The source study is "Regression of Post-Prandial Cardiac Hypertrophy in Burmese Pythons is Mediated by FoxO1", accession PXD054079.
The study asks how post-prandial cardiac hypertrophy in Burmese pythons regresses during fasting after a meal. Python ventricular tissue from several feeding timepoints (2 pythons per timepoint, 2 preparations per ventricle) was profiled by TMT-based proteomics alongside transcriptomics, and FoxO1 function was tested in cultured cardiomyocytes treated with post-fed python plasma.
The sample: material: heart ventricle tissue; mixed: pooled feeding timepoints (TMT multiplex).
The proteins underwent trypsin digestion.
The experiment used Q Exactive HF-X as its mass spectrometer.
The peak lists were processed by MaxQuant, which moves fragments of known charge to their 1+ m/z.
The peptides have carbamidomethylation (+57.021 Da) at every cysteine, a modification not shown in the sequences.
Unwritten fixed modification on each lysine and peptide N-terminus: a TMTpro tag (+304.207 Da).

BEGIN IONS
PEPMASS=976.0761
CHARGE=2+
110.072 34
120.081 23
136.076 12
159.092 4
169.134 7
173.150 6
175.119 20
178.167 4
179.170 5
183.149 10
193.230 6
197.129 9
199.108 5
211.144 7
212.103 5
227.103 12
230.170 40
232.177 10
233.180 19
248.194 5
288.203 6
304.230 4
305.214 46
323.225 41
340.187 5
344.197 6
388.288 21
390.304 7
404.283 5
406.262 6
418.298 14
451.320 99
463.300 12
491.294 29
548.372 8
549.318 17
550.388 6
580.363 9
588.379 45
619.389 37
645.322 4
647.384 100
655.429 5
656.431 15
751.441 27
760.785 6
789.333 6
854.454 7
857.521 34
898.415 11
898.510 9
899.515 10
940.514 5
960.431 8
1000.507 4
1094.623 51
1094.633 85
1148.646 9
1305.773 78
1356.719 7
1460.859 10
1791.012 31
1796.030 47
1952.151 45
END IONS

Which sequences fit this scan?
* WGVPIPVFYHK	0.99

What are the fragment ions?
- 110.072: Imm-H
- 120.081: Imm-F
- 136.076: Imm-Y
- 159.092: Imm-W
- 169.134: int VP-CO
- 183.149: int PI-CO
- 197.129: int VP
- 211.144: int PI
- 305.214: cleaved tag
- 344.197: int PVF
- 451.320: y1
- 463.300: a1
- 491.294: b1
- 588.379: y2
- 619.389: a3
- 647.384: b3
- 751.441: y3
- 857.521: b5
- 898.510: y4
- 899.515: y4 isotope
- 1094.633: y6
- 1460.859: y10

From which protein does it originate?
Isoleucine--tRNA ligase, mitochondrial (IARS2, A0A9F2WAB4), residues 604 to 614.